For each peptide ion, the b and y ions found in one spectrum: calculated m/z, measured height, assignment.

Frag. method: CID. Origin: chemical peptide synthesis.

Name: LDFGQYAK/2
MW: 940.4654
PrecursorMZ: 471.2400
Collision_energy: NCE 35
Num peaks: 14
147.11 3 y1
218.15 2 y2
229.12 38 b2
357.18 16 y6++
376.19 6 b3
381.21 7 y3
433.21 1 b4
509.27 4 y4
561.27 3 b5
566.29 28 y5
713.36 100 y6
724.33 3 b6
795.37 4 b7
828.39 15 y7

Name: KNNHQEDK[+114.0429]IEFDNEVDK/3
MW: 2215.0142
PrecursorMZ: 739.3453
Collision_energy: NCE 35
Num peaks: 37
243.15 1 b2
245.63 2 y4++
262.14 6 y2
311.66 2 b5++
357.19 2 b3
360.16 3 y6++
361.21 5 y3
376.18 3 b6++
433.69 10 b7++
490.25 5 y4
494.25 12 b4
498.22 4 y8++
554.76 36 y9++
604.29 26 y5
611.30 100 b9++
622.31 11 b5
675.82 77 b10++
719.32 26 y6
733.34 1 y11++
749.36 6 b11++
751.35 7 b6
797.87 2 y12++
806.87 22 b12++
861.89 4 y13++
863.89 5 b13++
866.39 76 y7
928.41 10 b14++
930.42 12 y14++
977.95 22 b15++
987.45 8 y15++
995.43 80 y8
1035.46 27 b16++
1044.47 28 y16++
1108.52 27 y9
1221.60 4 b9
1350.65 4 y10
1465.68 1 y11

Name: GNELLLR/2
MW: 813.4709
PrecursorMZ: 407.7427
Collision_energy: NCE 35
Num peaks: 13
172.07 18 b2
175.12 21 y1
257.69 1 y4++
288.20 44 y2
301.11 24 b3
322.21 4 y5++
379.23 14 y6++
401.29 100 y3
414.20 7 b4
514.37 52 y4
527.28 17 b5
640.37 14 b6
643.41 35 y5